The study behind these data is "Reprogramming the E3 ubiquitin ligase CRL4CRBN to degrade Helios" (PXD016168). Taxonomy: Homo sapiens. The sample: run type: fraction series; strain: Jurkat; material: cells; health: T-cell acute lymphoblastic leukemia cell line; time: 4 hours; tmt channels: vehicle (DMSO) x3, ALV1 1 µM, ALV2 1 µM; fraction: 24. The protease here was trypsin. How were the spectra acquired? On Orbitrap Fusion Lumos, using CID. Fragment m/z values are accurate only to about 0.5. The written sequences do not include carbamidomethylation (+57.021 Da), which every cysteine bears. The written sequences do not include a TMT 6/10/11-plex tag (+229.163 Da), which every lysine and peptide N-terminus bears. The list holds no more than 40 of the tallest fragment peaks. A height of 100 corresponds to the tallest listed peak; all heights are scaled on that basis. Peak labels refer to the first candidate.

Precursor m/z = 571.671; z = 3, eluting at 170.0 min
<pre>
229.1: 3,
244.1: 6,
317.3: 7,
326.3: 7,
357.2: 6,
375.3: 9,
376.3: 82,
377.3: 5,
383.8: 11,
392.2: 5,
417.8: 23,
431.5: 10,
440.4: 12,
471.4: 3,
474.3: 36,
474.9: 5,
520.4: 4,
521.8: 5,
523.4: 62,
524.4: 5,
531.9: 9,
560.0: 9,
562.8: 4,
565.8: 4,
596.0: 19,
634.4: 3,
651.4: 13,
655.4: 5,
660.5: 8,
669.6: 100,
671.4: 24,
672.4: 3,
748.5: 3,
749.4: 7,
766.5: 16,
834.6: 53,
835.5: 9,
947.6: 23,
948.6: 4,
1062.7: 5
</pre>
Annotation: y1 +K at 376.3 | y2 +F at 523.4 | y3 +Q at 651.4 | y3(2+) at 326.3 | y4 +D at 766.5 | y4(2+) at 383.8 | y5(2+) +I at 440.4 | y6(2+) +Y at 521.8 | b2 +LQ at 471.4 | b4 +SL at 671.4 | b5 +Y at 834.6 | b5(2+) at 417.8 | b6 +I at 947.6 | b6(2+) at 474.3 | b7 +D at 1062.7 | b7(2+) at 531.9 | b8(2+) +Q at 596.0 | b9(2+) +F at 669.6 | y3-17 at 634.4 | y4-18 at 748.5 | y4-17 at 749.4 | y5-18(2+) at 431.5 | b9-18(2+) at 660.5 | prec-18(3+) at 565.8 | y1 iso1 at 377.3 | y2 iso1 at 524.4 | b4 iso1 at 672.4 | b5 iso1 at 835.5 | b6 iso1 at 948.6
Potential peptides: {"LQSLYIDQFK": "99%"}
Modifications: only the fixed ones | Molecular formula: C75[13C]8H131N15[15N]2O21 | Cleavages seen: 7 of 9 | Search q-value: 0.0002 | Source protein: KAT8 regulatory NSL complex subunit 2 (KANSL2, Q9H9L4) | Location: 203-212 | Protein's organism: Homo sapiens | Observed mass: 1711.991 Da | Residues the ladder does not order: L1-Q2, S3-L4